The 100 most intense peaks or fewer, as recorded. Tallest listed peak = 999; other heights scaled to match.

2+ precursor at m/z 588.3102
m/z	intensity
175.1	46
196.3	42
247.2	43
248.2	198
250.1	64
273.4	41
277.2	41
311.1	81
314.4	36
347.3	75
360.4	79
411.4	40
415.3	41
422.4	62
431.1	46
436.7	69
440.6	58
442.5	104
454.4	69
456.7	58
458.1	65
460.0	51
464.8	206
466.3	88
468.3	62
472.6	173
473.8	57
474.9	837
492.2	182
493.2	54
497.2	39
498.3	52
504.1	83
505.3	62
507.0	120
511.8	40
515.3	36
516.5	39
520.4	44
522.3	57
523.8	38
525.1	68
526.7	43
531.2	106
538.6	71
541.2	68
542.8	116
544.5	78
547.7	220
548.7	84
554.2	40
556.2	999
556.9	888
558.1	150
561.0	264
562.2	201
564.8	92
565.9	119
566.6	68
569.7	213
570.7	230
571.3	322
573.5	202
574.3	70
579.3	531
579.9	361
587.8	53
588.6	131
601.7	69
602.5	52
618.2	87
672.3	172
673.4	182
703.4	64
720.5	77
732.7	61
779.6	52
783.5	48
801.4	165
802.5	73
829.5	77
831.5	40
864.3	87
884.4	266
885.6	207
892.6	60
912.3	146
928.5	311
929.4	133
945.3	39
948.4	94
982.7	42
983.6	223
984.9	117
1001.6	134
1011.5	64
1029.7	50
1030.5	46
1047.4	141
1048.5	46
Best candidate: KVM[Oxidation]ENPNVTK (high, 99%)
Error: +3.6 ppm; Intensity explained: 25%; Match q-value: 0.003; From protein: Heat shock 70 kDa protein, mitochondrial, putative (Tb06.4F7.750, Q585X3); Residues: 593-602; Protein's organism: Trypanosoma brucei; Observed mass: 1174.606 Da
Ions assigned: 248.2: y2+ | 464.8: b8++ | 474.9: y8++ | 504.1: b4+ | 579.3: p-H2O++ | 618.2: b5+ | 672.3: y6+ | 801.4: y7+ | 802.5: y7+ isotope | 829.5: b7+ | 928.5: b8+ | 929.4: b8+ isotope | 948.4: y8+ | 1011.5: b9-H2O+ | 1047.4: y9+ | 1048.5: y9+ isotope

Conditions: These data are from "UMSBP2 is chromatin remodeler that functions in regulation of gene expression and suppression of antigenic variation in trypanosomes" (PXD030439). Sampled organism(s): Trypanosoma brucei. Conditions of this sample: material: cell lysate; treatment: affinity pull-down with TbUMSBP2 bait; extract: high-salt eluate, SDS-PAGE gel band, tryptic digest. Protein digestion was performed with trypsin. Mass spectrometer LTQ Orbitrap, fragmentation CID. Low-resolution MS/MS; allow 0.5 m/z on fragment masses.